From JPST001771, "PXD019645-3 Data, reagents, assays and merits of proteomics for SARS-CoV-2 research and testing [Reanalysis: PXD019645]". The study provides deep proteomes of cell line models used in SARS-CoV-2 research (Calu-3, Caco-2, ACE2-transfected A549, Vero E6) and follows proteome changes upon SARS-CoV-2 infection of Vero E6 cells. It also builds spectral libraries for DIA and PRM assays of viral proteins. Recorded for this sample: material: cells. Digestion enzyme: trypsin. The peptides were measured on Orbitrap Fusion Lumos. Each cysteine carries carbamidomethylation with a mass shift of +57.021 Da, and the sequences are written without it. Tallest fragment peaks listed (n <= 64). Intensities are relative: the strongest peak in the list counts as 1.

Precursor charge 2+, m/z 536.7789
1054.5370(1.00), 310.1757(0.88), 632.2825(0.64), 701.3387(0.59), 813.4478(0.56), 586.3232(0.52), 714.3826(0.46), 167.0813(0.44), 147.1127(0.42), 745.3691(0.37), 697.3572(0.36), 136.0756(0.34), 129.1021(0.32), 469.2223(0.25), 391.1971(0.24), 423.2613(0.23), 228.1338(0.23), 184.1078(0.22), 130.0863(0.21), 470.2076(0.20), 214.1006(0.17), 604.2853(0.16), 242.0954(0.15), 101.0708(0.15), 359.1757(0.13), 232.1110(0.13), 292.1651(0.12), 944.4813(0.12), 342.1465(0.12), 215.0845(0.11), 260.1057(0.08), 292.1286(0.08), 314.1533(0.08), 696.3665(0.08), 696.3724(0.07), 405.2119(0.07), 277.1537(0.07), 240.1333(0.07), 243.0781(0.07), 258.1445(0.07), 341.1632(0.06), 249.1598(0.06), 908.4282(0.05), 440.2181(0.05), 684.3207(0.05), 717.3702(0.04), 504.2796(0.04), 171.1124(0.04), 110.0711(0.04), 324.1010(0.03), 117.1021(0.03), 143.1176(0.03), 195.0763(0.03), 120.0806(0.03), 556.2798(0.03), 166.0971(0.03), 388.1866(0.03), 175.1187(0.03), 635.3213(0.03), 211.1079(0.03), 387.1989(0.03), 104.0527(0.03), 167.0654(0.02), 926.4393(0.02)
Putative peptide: QMVQYIYK (0.99)
Modified residues: none
Calculated monoisotopic mass: 1071.5423 Da
Mass error: +0.9 ppm
Bond coverage: 7 of 7
Residues whose order the peaks leave open: none
Fragment assignments: 101.0708 a1 | 104.0527 imm. M | 129.1021 y1-H2O | 130.0863 y1-NH3 | 136.0756 imm. Y | 147.1127 y1 | 228.1338 int(VQ) | 232.1110 a2 | 242.0954 b2-H2O | 243.0781 b2-NH3 | 249.1598 int(YI-CO) | 260.1057 b2 | 277.1537 int(YI) | 292.1286 int(QY) | 292.1651 y2-H2O | 310.1757 y2 | 341.1632 b3-H2O | 342.1465 b3-NH3 | 359.1757 b3 | 391.1971 int(VQY) | 405.2119 int(QYI) | 423.2613 y3 | 440.2181 int(YIY) | 469.2223 b4-H2O | 470.2076 b4-NH3 | 504.2796 int(VQYI) | 586.3232 y4 | 632.2825 b5-H2O | 697.3572 y5-NH3 | 714.3826 y5 | 745.3691 b6-H2O | 813.4478 y6 | 908.4282 b7-H2O | 926.4393 b7 | 944.4813 y7